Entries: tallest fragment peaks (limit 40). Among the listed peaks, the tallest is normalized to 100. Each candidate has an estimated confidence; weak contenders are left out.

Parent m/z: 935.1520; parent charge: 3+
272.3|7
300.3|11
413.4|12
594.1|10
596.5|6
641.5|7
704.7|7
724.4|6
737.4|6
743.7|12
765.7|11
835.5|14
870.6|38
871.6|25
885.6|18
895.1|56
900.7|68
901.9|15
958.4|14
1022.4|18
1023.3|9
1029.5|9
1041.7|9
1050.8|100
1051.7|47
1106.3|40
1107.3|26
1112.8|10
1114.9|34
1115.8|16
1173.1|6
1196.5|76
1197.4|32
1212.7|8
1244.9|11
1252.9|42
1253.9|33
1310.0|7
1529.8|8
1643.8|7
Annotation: y8 870.6 | y12 1212.7 | y15 1529.8 | y15²⁺ 765.7 | y18²⁺ 900.7 | y19²⁺ 958.4 | y21²⁺ 1022.4 | y22²⁺ 1050.8 | y23²⁺ 1114.9 | y24²⁺ 1196.5 | y25²⁺ 1252.9 | b2 300.3 | b3 413.4 | b5 704.7 | y22-H2O²⁺ 1041.7 | y23³⁺ or b6-H2O 743.7
Peptide matches:
1. WLLYQGGANSAITTDTGALPIHYAAAK (prob. 90%)
Error: +0.0 ppm; Share of listed intensity explained: 52%; Cleavages seen: 10 of 26; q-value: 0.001; Protein match: Espin (Espn, Q9ET47); Location: 122-148; Taxon: Mus musculus; Order not fixed by the main ion series: W1-L2, G7-A8, S10-I12, T13-D15, T16-L19, P20-K27

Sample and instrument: Species sampled: Mus musculus. Conditions of this sample: material: testis; treatment: anti-ASB1 immunoprecipitation; extract: immunoprecipitate, in-gel tryptic digest. Protease: trypsin. Analysis was carried out on LTQ Orbitrap Velos. Expect fragment mass errors of up to 0.5 m/z.